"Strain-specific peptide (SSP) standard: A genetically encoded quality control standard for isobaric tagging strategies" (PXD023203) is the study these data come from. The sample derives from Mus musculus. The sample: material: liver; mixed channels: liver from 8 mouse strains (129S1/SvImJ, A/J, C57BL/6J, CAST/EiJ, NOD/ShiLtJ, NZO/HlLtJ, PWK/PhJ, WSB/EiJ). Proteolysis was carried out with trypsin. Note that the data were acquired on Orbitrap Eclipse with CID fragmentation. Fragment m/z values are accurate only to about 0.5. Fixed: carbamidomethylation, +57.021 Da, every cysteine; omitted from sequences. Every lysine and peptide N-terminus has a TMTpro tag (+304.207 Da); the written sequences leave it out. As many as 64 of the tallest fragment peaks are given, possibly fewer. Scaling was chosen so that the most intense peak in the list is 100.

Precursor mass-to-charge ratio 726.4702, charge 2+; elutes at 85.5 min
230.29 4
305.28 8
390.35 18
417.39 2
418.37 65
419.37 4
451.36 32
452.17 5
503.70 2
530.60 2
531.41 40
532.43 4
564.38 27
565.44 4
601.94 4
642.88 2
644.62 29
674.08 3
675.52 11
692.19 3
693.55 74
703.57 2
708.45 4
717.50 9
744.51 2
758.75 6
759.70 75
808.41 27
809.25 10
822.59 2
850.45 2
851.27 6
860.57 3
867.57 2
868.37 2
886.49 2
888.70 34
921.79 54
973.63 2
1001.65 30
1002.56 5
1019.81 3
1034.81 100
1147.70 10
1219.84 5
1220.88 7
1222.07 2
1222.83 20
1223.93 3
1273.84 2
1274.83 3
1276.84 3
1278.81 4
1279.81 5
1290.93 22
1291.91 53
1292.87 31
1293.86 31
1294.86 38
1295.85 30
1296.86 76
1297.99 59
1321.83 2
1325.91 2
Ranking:
#1 IILDELK (prob. 0.98)
Modified residues: only the fixed ones; Elemental formula: C55[13C]14H120N10[15N]4O18; Error: +0.2 ppm; Intensity explained: 58%; Cleavages seen: 6 of 6; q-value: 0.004; Source protein: UDP-glucuronosyltransferase (Ugt2b36, Q3UEP4); Residues: 41-47; Taxon: Mus musculus; Measured neutral mass: 1450.926 Da; Order taken from the database: none
Interpreted peaks: a1 = 390.35, b1 = 418.37, b1 iso1 = 419.37, y1 = 451.36, y1 iso1 = 452.17, b2 = 531.41, b2 iso1 = 532.43, y2 = 564.38, y2 iso1 = 565.44, b3 = 644.62, y3-H2O = 675.52, y3 = 693.55, p-H2O^2 = 717.50, b4 = 759.70, y4 = 808.41, y4 iso1 = 809.25, a5 = 860.57, b5 = 888.70, y5 = 921.79, b6 = 1001.65, b6 iso1 = 1002.56, y6 = 1034.81